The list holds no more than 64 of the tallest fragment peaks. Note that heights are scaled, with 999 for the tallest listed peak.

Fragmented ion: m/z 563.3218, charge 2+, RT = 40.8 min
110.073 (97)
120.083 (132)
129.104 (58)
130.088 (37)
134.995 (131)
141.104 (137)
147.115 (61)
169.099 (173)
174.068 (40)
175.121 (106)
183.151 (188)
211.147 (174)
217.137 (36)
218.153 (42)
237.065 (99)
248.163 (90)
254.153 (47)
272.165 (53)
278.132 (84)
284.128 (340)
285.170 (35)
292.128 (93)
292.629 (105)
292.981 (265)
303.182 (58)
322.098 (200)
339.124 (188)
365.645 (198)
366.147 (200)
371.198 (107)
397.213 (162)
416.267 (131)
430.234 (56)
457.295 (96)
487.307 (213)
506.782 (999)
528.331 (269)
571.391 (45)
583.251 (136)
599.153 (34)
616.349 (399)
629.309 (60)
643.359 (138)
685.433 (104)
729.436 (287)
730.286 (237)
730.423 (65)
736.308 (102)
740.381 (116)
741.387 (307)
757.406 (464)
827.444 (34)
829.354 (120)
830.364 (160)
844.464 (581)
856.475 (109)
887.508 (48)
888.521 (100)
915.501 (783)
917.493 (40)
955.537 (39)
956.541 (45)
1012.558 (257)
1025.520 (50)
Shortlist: {"LPADLEALQR": 0.99}
Molecular formula: C49H84N14O16
Cleavages seen: 9 of 9
Source protein: Gap junction gamma-1 protein (GJC1, P36383)
Residues: 331-340
Organism: Homo sapiens
Measured neutral mass: 1124.629 Da
Annotation: 175.121 [y1]; 303.182 [y2]; 416.267 [y3]; 487.307 [y4]; 616.349 [y5]; 729.436 [y6]; 844.464 [y7]; 915.501 [y8]; 1012.558 [y9]; 506.782 [y9++]; 211.147 [b2]; 397.213 [b4]; 285.170 [y2-H2O]; 827.444 [y7-NH3]; 183.151 [a2]; 141.104 [PA-CO internal]; 169.099 [PA internal]; 284.128 [PAD internal]

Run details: Sample species: Homo sapiens. Fragmentation = HCD.